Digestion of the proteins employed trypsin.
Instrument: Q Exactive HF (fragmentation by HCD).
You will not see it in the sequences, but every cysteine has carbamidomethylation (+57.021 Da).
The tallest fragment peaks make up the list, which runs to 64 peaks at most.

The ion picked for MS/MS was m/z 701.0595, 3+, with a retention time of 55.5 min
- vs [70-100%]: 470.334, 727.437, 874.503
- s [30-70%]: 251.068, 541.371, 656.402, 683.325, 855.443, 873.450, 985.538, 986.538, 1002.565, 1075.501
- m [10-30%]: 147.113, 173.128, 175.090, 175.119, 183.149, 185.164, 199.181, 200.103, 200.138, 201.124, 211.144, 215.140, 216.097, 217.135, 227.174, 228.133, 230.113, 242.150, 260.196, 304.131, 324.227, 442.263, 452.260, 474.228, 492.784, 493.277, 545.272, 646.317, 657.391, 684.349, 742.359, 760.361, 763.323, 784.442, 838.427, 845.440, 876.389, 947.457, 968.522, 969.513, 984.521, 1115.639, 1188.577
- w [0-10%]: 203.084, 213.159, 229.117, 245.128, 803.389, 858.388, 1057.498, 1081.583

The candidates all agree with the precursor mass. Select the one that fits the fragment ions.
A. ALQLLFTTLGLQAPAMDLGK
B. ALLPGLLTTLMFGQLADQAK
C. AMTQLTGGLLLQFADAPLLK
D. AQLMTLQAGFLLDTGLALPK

Selected: C, AMTQLTGGLLLQFADAPLLK. Per candidate, the matched b and y ions number 1 for A, 1 for B, 16 for C and 4 for D.

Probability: 0.99
Assigned peaks: 874.503 y8 | 470.334 y4 | 727.437 y7 | 541.371 y5 | 656.402 y6 | 986.538 b10 | 985.538 y9-NH3 | 873.450 b9 | 1002.565 y9 | 855.443 b9-H2O | 304.131 b3 | 242.150 internal-QL | 760.361 b8 | 175.090 a2 | 215.140 internal-LT | 260.196 y2 | 147.113 y1 | 968.522 b10-H2O | 211.144 internal-PL | 492.784 y9-H2O++ | 230.113 internal-TQ | 183.149 internal-PL-CO | 199.181 internal-LL-CO | 1115.639 y10 | 742.359 b8-H2O | 228.133 internal-GGL | 646.317 b6 | 545.272 b5 | 969.513 b10-NH3 | 493.277 y9-NH3++ | 227.174 internal-LL | 216.097 internal-TGG | 324.227 internal-PLL | 203.084 b2